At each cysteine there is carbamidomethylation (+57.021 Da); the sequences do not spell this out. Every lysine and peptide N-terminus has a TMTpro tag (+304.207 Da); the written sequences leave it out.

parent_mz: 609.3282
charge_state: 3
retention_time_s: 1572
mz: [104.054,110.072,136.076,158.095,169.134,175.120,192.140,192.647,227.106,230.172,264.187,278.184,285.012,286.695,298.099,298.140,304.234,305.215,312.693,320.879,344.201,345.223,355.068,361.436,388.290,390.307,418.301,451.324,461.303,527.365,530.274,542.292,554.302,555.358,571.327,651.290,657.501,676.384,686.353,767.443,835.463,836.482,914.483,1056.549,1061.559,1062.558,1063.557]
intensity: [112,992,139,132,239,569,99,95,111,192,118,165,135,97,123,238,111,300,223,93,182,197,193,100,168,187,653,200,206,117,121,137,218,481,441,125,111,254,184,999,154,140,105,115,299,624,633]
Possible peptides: {"LHCTQDPVPEAVR": "98%"}
Calculated monoisotopic mass: 1824.9477 Da; Intensity explained: 52%; Source protein: COMM domain-containing protein 7 (Commd7, Q8BG94); Species: Mus musculus; Observed mass: 1824.963 Da; Residues the ladder does not order: C3-D6, P7-V8, P9-E10, A11-V12
Peak identities: y1 +R (175.120) | y3 +AV (345.223) | y5 +PE (571.327) | y7 +PV (767.443) | b1 +L (418.301) | b2 +H (555.358) | b2++ (278.184) | b6++ (530.274) | y1-NH3 (158.095) | y5-NH3 (554.302) | a1 (390.307) | a2 (527.365) | internal PE (227.106) | internal HC (298.099) | internal PEA (298.140) | immonium H (110.072) | cleaved tag (305.215)

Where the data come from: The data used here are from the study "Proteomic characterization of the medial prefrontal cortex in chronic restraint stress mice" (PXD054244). The analysed material came from Mus musculus. Recorded for this sample: material: medial prefrontal cortex. Protein digestion was performed with trypsin. The mass spectrometer used for acquisition was Orbitrap Fusion Lumos.